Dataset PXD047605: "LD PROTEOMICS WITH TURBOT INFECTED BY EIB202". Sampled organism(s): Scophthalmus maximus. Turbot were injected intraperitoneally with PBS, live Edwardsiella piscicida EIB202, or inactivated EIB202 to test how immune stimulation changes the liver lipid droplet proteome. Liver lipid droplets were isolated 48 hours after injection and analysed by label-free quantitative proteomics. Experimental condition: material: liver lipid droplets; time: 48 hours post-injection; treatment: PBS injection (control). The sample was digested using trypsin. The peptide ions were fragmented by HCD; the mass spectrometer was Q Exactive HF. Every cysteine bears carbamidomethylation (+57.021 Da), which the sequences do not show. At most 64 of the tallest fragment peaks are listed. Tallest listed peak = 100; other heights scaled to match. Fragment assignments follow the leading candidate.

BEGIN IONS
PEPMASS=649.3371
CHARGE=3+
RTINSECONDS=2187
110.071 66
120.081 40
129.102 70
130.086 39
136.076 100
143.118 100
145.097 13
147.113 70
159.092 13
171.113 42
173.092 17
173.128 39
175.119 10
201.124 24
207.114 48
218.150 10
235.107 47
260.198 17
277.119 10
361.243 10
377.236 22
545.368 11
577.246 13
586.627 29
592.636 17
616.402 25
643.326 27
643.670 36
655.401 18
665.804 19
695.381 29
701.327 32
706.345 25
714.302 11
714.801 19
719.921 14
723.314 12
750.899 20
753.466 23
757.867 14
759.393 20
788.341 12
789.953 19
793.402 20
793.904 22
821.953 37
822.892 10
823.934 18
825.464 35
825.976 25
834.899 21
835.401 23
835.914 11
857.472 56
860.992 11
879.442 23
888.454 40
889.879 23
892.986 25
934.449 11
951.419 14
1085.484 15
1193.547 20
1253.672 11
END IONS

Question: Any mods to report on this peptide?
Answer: No modifications to list.

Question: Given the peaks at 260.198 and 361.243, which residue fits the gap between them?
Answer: With a residue mass of 101.048, threonine (T) matches the gap of 101.045.

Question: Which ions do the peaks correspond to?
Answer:
110.07	immonium H
129.10	y1-H2O
130.09	y1-NH3
143.12	a2
145.10	int(AT-CO)
147.11	y1
171.11	b2
173.09	int(AT)
260.20	y2
361.24	y3
377.24	y7^2+
545.37	y5
592.64	y15^3+
616.40	y6
643.33	p-H2O^3+
643.67	p-NH3^3+
665.80	b11^2+
695.38	y12^2+
701.33	b12^2+
750.90	y13-NH3^2+
753.47	y7
757.87	b13^2+
823.93	y14^2+
834.90	b15-H2O^2+
835.40	b15-NH3^2+
879.44	y15-H2O^2+
888.45	y15^2+
951.42	b8
1193.55	b10

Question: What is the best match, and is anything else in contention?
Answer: GLEEQHQELEHAIATLK [confident]